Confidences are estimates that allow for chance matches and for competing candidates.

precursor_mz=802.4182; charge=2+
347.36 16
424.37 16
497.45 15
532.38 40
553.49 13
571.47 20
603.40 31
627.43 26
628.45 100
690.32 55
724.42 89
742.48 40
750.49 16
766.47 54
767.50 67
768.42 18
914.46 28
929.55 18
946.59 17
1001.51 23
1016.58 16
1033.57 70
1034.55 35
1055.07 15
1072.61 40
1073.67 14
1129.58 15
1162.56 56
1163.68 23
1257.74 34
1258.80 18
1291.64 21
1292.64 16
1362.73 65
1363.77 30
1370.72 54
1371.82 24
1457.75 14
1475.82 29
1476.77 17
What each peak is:
- 347.36: y3
- 424.37: b4-H2O
- 532.38: y5
- 553.49: b5-H2O
- 571.47: b5
- 603.40: y6
- 690.32: y7
- 914.46: b8
- 929.55: y9-NH3
- 946.59: y9
- 1001.51: b9
- 1016.58: y10-NH3
- 1033.57: y10
- 1034.55: y10 isotope
- 1072.61: b10
- 1073.67: b10 isotope
- 1129.58: b11
- 1162.56: y11
- 1163.68: y11 isotope
- 1257.74: b12
- 1258.80: b12 isotope
- 1291.64: y12
- 1292.64: y12 isotope
- 1362.73: y13
- 1363.77: y13 isotope
- 1370.72: b13
- 1371.82: b13 isotope
- 1457.75: b14
- 1475.82: y14
- 1476.77: y14 isotope
Top hit: KLAEESQQSAGQISK - 99%
Calculated mass: 1602.8213 Da | Precursor mass error: +0.3 ppm | Intensity explained: 66% | Bond coverage: 13 of 14 | From protein: Methyl-accepting chemotaxis protein TlpC (tlpC, P39209) | Protein positions: 426-440

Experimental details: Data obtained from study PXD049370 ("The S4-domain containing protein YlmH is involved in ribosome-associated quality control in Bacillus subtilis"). Sample from Bacillus subtilis subsp. subtilis str. 168. The study looks for new ribosome rescue factors in Bacillus subtilis and identifies YlmH as a ribosome-associated quality control factor. Proteomics of anti-FLAG pull-downs (YlmH-FLAG, other tagged proteins and an untagged control) confirmed that YlmH co-purifies with 50S ribosomal subunit proteins. Digestion was done with trypsin. Spectrometer: Q Exactive Plus. MS2 resolution: low (0.5 m/z tolerance).